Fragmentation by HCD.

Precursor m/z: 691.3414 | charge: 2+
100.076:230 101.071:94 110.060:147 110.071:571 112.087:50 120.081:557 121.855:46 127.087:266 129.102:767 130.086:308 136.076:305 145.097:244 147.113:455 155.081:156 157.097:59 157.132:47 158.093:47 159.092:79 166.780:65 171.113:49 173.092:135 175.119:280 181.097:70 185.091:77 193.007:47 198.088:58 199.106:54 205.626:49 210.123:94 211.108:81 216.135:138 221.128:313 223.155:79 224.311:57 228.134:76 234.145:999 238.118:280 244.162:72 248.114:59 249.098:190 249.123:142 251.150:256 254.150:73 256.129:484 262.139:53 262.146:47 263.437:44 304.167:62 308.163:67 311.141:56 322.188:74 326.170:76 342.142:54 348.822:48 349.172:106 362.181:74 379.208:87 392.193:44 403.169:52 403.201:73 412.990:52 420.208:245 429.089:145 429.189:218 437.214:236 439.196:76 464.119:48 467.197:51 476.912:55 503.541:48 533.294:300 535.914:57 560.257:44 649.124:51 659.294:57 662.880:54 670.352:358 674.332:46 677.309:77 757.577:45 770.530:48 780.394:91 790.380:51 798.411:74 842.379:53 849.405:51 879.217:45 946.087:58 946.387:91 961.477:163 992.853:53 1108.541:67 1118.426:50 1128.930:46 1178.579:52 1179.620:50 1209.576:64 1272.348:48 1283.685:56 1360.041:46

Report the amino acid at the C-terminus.
Lysine, i.e. K.

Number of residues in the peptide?
Residue count: 12.

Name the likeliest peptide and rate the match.
ATTFYQHLADSK
P(correct): 99%

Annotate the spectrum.
234.145 y2
129.102 y1-H2O
110.071 immonium H
120.081 immonium F
256.129 b3-H2O
147.113 y1
670.352 y6
221.128 internal TF-CO
130.086 y1-NH3
136.076 immonium Y
533.294 y5
251.150 internal HL
420.208 y4
145.097 a2
437.214 internal HLAD
429.189 internal YQH
961.477 y8
155.081 b2-H2O
249.123 internal TF
216.135 y2-H2O
173.092 b2
349.172 y3
101.071 immonium Q
780.394 y7-H2O
379.208 internal QHL
223.155 internal HL-CO
439.196 internal FYQ
798.411 y7
322.188 internal HLA
403.201 b4-H2O
1108.541 y9
311.141 internal FY

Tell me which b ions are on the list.
b2.

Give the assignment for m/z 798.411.
m/z 798.411: y7, the last 7 residues (QHLADSK), charge 1+.

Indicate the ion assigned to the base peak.
The peak at m/z 234.145 is y2: the last 2 residues (SK), charge 1+.